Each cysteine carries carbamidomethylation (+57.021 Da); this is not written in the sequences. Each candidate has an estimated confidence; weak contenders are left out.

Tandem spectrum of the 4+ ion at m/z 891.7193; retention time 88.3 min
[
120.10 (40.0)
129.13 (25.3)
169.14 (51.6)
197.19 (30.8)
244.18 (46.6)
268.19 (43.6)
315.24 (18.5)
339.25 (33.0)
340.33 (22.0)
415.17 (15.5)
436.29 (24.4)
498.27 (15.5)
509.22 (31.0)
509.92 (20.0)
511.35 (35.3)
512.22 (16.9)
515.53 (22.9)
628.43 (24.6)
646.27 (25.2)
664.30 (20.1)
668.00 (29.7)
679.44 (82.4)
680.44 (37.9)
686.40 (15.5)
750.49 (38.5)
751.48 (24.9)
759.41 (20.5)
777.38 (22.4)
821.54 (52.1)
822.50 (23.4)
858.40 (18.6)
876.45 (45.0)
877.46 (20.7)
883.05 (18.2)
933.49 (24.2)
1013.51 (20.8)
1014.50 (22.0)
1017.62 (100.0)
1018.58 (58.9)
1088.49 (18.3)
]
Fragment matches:
ion	m/z
y2 +PK	244.18
y3 +A	315.24
y5 +PV	511.35
y7 +PA	679.44
y8 +A	750.49
y9 +A	821.54
y11 +PV	1017.62
b7	664.30
b8 +L	777.38
b9 +V	876.45
b10 +G	933.49
y1-18	129.13
b7-18	646.27
b8-18	759.41
b9-18	858.40
b11-17	1013.51
immonium F	120.10
y7 isotope	680.44
y9 isotope	822.50
b9 isotope	877.46
y11 isotope	1018.58
Match: TN(deam)SSSSVLVGPLFGSSGTGPVTVGNTAAPVAAPAPVAPK
Reliability: very likely
Modifications: deamidation on N2; Calculated monoisotopic mass: 3562.8519 Da; Explained intensity: 62%; Backbone bonds with an ion: 11 of 38; Precursor neutral mass: 3562.848 Da

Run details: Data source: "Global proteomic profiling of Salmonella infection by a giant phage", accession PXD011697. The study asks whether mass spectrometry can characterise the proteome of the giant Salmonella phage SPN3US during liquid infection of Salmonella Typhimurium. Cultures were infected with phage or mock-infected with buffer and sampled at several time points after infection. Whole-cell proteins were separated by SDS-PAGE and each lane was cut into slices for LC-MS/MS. Experimental condition: organism: Salmonella enterica serovar Typhimurium; material: cells; medium: M9CA medium with glucose. Digestion enzyme: trypsin. The mass spectrometer used for acquisition was Orbitrap Fusion Lumos. MS2 resolution: low (0.5 m/z tolerance).